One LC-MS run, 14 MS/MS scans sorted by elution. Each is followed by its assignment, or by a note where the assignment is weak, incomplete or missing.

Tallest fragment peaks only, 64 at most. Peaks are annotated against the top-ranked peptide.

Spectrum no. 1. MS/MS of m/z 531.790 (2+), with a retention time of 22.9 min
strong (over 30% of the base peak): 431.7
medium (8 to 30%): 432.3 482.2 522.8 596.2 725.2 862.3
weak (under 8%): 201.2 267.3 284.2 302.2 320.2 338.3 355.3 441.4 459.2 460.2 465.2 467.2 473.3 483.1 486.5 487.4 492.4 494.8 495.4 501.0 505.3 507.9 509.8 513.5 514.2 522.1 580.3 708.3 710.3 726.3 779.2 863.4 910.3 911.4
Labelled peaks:
b3-H2O+	320.2
y3+	355.3
y7++	431.7
b4+	467.2
y8++	482.2
prec-H2O++	522.8
b5+	580.3
y5+	596.2
y6+	725.2
y6+ iso1	726.3
b7+	779.2
y7+	862.3
y7+ iso1	863.4
b8+	910.3
b8+ iso1	911.4
Putative peptide: VTHELQAMK(+6.02) (very high)
Modifications: a heavy SILAC label on K9
Molecular formula: C39[13C]6H77N13O14S
Calculated mass: 1061.5635 Da
Intensity explained: 74%
Precursor neutral mass: 1061.565 Da

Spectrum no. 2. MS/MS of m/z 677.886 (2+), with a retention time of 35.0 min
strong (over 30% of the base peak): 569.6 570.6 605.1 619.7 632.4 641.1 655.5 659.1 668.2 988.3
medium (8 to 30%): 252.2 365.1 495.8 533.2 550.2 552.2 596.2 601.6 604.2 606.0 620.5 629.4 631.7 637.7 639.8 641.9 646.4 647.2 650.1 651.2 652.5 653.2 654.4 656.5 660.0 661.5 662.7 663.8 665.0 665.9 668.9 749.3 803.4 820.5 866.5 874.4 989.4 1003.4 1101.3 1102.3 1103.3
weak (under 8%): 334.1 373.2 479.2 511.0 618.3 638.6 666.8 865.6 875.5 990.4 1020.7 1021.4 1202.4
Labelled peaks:
y2+	252.2
b3-H2O+	334.1
y3+	365.1
y9++	570.6
b5+	618.3
prec-H2O++	668.9
y7+	866.5
y8+	1003.4
Putative peptide: TLHHEC(+57.02)VILVK(+6.02) (moderate)
Precursor neutral mass: 1353.757 Da

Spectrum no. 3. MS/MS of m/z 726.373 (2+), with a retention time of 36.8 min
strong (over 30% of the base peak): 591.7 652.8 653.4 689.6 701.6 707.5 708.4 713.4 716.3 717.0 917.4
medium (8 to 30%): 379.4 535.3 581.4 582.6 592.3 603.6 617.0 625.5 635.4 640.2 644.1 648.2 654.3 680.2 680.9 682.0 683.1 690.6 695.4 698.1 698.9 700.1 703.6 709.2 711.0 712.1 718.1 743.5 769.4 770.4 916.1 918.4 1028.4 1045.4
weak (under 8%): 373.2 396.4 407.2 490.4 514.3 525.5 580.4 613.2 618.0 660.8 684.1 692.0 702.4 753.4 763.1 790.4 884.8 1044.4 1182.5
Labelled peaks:
y3+	396.4
b4+	407.2
y9-H2O++	514.3
b5+	535.3
y10++	591.7
y12++	698.1
prec-H2O++	717.0
y7-NH3+	753.4
b7+	769.4
y7+	770.4
y8+	917.4
y8+ iso1	918.4
y9+	1045.4
y10+	1182.5
Putative peptide: GVLHQFSGTETNR(+6.02) (very high)
Modifications: a heavy SILAC label on R13
Molecular formula: C55[13C]6H96N20O21
Calculated mass: 1450.7260 Da
Intensity explained: 20%
Precursor neutral mass: 1450.731 Da

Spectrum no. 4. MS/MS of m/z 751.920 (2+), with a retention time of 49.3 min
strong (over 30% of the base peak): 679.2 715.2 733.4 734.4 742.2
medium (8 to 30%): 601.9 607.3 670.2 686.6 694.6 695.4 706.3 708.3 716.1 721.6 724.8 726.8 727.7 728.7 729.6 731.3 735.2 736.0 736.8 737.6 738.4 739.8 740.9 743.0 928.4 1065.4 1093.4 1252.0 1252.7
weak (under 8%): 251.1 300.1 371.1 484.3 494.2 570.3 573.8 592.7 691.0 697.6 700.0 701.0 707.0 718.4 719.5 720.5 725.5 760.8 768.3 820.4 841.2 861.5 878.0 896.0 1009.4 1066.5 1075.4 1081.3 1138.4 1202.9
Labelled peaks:
b2+	251.1
b4+	494.2
b5+	607.3
y13-H2O++	686.6
b6-NH3+	718.4
prec-H2O++	743.0
y8+	768.3
b8-H2O+	861.5
y10+	1009.4
b10-H2O+	1075.4
b10+	1093.4
y12+	1252.7
Putative peptide: LHNELQSGTLSLGK(+6.02) (moderate)
Precursor neutral mass: 1501.825 Da

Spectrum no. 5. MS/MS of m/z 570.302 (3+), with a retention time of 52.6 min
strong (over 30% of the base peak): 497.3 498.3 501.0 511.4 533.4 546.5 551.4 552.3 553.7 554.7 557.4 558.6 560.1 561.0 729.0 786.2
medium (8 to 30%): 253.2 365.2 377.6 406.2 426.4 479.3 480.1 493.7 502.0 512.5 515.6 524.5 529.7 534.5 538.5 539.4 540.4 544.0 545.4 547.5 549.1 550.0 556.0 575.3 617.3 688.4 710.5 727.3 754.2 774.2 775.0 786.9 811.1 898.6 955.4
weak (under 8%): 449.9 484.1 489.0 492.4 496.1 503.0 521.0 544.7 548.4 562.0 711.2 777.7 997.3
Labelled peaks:
b2+	253.2
y3+	365.2
b7++	377.6
b8++	406.2
y8++	449.9
b10++	511.4
y5+	575.3
b6+	617.3
y6+	688.4
y14++	729.0
b7+	754.2
y15++	786.2
b8+	811.1
y8+	898.6
y9+	955.4
Putative peptide: HDGYGSHGPLLPLPSR(+6.02) (very high)
Modifications: a heavy SILAC label on R16
Molecular formula: C70[13C]6H115N23O22
Calculated mass: 1707.8788 Da
Intensity explained: 24%
Precursor neutral mass: 1707.884 Da

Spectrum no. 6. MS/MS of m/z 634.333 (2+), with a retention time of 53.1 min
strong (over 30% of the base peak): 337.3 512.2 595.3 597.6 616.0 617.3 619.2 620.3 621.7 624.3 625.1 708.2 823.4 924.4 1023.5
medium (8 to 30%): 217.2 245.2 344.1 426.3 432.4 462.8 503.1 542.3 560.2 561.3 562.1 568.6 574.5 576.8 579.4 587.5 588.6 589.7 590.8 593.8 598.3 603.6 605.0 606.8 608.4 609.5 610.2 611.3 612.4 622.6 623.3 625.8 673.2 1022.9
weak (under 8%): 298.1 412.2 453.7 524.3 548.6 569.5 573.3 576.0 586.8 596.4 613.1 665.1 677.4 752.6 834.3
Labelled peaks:
a2+	217.2
b2+	245.2
b3+	344.1
y6++	412.2
y3+	432.4
y7-H2O++	453.7
y7++	462.8
y8++	512.2
b5-H2O+	542.3
b5+	560.2
y4+	595.3
y4+ iso1	596.4
prec-H2O++	625.1
b6+	673.2
y5+	708.2
y6+	823.4
y7+	924.4
y8+	1023.5
Putative peptide: MIVTDIYNHR(+6.02) (very high)
Modifications: a heavy SILAC label on R10
Molecular formula: C49[13C]6H88N16O16S
Calculated mass: 1266.6486 Da
Intensity explained: 43%
Precursor neutral mass: 1266.651 Da

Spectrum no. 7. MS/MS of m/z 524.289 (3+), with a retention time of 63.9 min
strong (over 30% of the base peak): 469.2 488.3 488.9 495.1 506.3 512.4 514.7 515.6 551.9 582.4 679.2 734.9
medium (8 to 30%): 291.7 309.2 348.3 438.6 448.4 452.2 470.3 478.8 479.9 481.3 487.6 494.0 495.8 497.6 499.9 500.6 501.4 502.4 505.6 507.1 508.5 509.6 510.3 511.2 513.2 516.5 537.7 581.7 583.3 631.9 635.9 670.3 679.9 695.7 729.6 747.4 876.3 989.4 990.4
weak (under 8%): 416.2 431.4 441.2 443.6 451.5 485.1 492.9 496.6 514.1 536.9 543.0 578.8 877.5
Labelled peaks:
y4++	291.7
y2+	309.2
y5++	348.3
y7++	441.2
y3-NH3+	452.2
y3+	469.2
y3+ iso1	470.3
b5-H2O+	488.3
b10++	495.1
b5+	506.3
b11-H2O++	543.0
b11++	551.9
y4+	582.4
y4+ iso1	583.3
b12++	631.9
y13++	729.6
b8+	747.4
b9+	876.3
b9+ iso1	877.5
b10+	989.4
b10+ iso1	990.4
Putative peptide: LAHPSLAGELLC(+57.02)QR(+6.02) (very high)
Modifications: carbamidomethylation on C12 and a heavy SILAC label on R14
Molecular formula: C61[13C]6H113N21O20S
Calculated mass: 1569.8393 Da
Intensity explained: 40%
Precursor neutral mass: 1569.845 Da

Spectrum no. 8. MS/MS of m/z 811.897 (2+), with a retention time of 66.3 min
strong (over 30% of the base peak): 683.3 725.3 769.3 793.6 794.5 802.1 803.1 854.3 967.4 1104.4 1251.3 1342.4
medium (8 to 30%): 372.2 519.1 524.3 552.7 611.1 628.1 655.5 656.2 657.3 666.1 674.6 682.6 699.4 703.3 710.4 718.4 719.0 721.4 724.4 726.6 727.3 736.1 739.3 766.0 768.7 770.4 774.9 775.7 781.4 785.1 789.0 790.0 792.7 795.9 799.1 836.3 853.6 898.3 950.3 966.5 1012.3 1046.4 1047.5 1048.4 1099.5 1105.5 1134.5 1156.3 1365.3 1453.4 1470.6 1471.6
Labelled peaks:
b3+	372.2
b4+	519.1
y4+	524.3
y9++	552.7
y5+	611.1
a5+	628.1
b5+	656.2
b5+ iso1	657.3
y11++	683.3
y12++	719.0
y6+	725.3
b6+	769.3
b6+ iso1	770.4
y7-H2O+	836.3
y7+	854.3
b7+	898.3
y8-NH3+	950.3
y8+	967.4
b8+	1012.3
b9+	1099.5
y9+	1104.4
y9+ iso1	1105.5
b10+	1156.3
y10+	1251.3
b11+	1342.4
y11+	1365.3
b12+	1470.6
b12+ iso1	1471.6
Putative peptide: WANFHLENSGWQK(+6.02) (very high)
Modifications: a heavy SILAC label on K13
Molecular formula: C69[13C]6H101N21O20
Calculated mass: 1621.7733 Da
Intensity explained: 54%
Precursor neutral mass: 1621.779 Da

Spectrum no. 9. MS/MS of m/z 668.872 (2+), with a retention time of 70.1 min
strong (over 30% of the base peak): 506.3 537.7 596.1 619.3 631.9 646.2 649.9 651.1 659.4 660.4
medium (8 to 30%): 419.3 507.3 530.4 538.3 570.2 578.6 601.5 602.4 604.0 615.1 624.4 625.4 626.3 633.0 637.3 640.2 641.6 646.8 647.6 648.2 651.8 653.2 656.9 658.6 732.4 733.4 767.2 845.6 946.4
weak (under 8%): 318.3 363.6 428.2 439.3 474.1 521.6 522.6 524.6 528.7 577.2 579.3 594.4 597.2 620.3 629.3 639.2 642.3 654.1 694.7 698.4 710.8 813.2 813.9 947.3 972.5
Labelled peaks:
y2+	318.3
y3+	419.3
y4+	506.3
y4+ iso1	507.3
y10++	537.7
y5+	619.3
y5+ iso1	620.3
prec-H2O++	659.4
y6+	732.4
y6+ iso1	733.4
y7+	845.6
y8+	946.4
y8+ iso1	947.3
Putative peptide: FDAGTLLLSTHR(+6.02) (very high)
Modifications: a heavy SILAC label on R12
Molecular formula: C53[13C]6H95N17O18
Calculated mass: 1335.7242 Da
Intensity explained: 30%
Precursor neutral mass: 1335.729 Da

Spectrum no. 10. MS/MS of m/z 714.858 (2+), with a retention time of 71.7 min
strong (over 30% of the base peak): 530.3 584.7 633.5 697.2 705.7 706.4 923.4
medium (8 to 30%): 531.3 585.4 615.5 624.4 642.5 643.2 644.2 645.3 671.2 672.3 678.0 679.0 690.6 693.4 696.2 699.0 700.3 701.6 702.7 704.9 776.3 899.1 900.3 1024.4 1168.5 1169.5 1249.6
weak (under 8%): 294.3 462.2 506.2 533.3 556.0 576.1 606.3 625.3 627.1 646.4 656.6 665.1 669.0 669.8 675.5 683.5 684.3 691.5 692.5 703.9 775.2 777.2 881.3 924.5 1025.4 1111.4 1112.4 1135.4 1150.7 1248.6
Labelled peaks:
y7++	462.2
b5+	506.2
y4+	530.3
y4+ iso1	531.3
y10++	584.7
y11++	633.5
y5+	645.3
y5+ iso1	646.4
prec-H2O++	705.7
y6+	776.3
y6+ iso1	777.2
b8-H2O+	881.3
b8+	899.1
b8+ iso1	900.3
y7+	923.4
y7+ iso1	924.5
y8+	1024.4
y8+ iso1	1025.4
y9+	1111.4
y9+ iso1	1112.4
b10+	1135.4
y10+	1168.5
y10+ iso1	1169.5
Putative peptide: YPGSTFMDHVLR(+6.02) (very high)
Modifications: a heavy SILAC label on R12
Molecular formula: C58[13C]6H95N17O18S
Calculated mass: 1427.6963 Da
Intensity explained: 47%
Precursor neutral mass: 1427.701 Da

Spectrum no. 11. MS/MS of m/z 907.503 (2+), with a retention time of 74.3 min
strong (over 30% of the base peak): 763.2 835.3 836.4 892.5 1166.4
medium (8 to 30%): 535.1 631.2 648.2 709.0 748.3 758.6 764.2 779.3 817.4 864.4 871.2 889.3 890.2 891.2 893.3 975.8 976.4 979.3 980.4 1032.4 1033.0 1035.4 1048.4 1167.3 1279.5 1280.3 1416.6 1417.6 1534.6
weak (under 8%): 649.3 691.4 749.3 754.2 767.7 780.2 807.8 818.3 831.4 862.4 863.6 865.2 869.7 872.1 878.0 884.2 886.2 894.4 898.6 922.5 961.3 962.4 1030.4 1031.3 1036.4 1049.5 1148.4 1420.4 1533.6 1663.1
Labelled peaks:
b5+	535.1
b6-NH3+	631.2
b6+	648.2
b6+ iso1	649.3
y12++	709.0
y6+	748.3
y6+ iso1	749.3
b7+	779.3
b7+ iso1	780.2
y7-H2O+	817.4
y7+	835.3
y7+ iso1	836.4
a8+	864.4
b8+	892.5
b8+ iso1	893.3
y8+	922.5
b9-H2O+	961.3
b9+	979.3
y9+	1035.4
y9+ iso1	1036.4
b10-H2O+	1048.4
y10-H2O+	1148.4
y10+	1166.4
y10+ iso1	1167.3
y11+	1279.5
y11+ iso1	1280.3
y12+	1416.6
y12+ iso1	1417.6
b13+	1420.4
b14+	1533.6
Putative peptide: ANIVHLMLSSPEQIQK(+6.02) (very high)
Modifications: a heavy SILAC label on K16
Molecular formula: C73[13C]6H134N22O24S
Calculated mass: 1812.9863 Da
Intensity explained: 63%
Precursor neutral mass: 1812.991 Da

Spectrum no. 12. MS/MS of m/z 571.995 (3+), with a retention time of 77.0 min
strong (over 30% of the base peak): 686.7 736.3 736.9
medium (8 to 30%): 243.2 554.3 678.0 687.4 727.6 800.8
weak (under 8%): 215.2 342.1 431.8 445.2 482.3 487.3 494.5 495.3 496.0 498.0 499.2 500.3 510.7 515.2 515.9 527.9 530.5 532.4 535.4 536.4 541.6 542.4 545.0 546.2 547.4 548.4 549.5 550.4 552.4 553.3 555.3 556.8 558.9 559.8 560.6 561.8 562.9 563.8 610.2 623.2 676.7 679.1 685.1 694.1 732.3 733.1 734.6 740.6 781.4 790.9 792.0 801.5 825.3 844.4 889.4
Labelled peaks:
b2+	243.2
b3+	342.1
b8++	445.2
y4+	495.3
b9++	510.7
b10++	546.2
y5+	623.2
y12-H2O++	678.0
y12++	686.7
y13-H2O++ or y13-NH3++	727.6
y13++	736.3
b14++	781.4
y14++	800.8
y7+	825.3
Putative peptide: IEVPLHSLMAQTQLK(+6.02) (very high)
Modifications: a heavy SILAC label on K15
Molecular formula: C70[13C]6H130N20O22S
Calculated mass: 1712.9591 Da
Intensity explained: 53%
Precursor neutral mass: 1712.963 Da

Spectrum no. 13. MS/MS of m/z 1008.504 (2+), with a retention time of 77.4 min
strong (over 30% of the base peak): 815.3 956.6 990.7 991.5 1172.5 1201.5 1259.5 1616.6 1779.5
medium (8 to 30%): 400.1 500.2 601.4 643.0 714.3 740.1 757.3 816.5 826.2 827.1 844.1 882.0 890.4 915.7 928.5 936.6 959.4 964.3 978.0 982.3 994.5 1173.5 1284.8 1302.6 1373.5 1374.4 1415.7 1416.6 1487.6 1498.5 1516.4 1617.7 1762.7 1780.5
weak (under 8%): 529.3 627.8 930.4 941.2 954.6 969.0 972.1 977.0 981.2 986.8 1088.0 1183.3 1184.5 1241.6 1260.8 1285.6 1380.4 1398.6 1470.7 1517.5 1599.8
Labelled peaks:
b3+	400.1
y4+	500.2
y5+ or b10++	601.4
b5+	643.0
y6+	714.3
b6-NH3+	740.1
b6+	757.3
y7+	815.3
y7+ iso1	816.5
b7-H2O+	826.2
b7+	844.1
y15++	890.4
y8+	928.5
b8+	941.2
y10+	1172.5
y10+ iso1	1173.5
b10-H2O+	1183.3
b10-NH3+	1184.5
b10+	1201.5
y11-H2O+	1241.6
y11+	1259.5
b11+	1302.6
y12+	1373.5
y12+ iso1	1374.4
b12-NH3+	1398.6
b12+	1415.7
b12+ iso1	1416.6
y13-NH3+	1470.7
y13+	1487.6
b13-H2O+	1498.5
b13+	1516.4
b13+ iso1	1517.5
y14-NH3+	1599.8
y14+	1616.6
y14+ iso1	1617.7
y15-NH3+	1762.7
y15+	1779.5
y15+ iso1	1780.5
Putative peptide: VHYENNSPFLTITSMTR(+6.02) (very high)
Modifications: a heavy SILAC label on R17
Molecular formula: C82[13C]6H136N24O28S
Calculated mass: 2014.9878 Da
Intensity explained: 66%
Precursor neutral mass: 2014.993 Da

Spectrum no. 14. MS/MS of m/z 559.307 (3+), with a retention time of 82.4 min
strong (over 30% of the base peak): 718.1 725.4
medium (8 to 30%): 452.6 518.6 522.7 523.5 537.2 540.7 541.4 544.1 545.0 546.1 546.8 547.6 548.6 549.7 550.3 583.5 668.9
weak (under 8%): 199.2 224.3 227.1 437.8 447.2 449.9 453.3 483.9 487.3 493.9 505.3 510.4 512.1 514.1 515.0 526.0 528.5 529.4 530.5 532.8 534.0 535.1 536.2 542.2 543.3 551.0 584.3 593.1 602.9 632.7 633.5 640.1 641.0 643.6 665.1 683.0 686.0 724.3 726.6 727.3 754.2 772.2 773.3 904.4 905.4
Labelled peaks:
y2+	224.3
b2+	227.1
y8++	452.6
y9++	518.6
y12++	668.9
b13-H2O++	718.1
y13++	725.4
y8+	904.4
y8+ iso1	905.4
Putative peptide: LILGLMMPPAHYDAK(+6.02) (very high)
Modifications: a heavy SILAC label on K15
Molecular formula: C71[13C]6H124N18O19S2
Calculated mass: 1674.8933 Da
Intensity explained: 36%
Precursor neutral mass: 1674.899 Da

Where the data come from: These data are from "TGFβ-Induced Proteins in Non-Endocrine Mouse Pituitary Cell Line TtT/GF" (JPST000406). Organism(s): Mus musculus. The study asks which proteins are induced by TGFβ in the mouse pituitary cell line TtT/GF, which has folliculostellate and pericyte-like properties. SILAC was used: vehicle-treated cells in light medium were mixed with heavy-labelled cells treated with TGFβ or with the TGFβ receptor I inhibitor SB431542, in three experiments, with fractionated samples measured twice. Conditions of this sample: strain: TtT/GF; material: cultured cells; silac mix: vehicle (light) and SB431542 TGFβ receptor I inhibitor (heavy); fraction: fraction 15. Digestion protease: trypsin. The mass spectrometer was LTQ Orbitrap. Fragment tolerance: 0.5 m/z.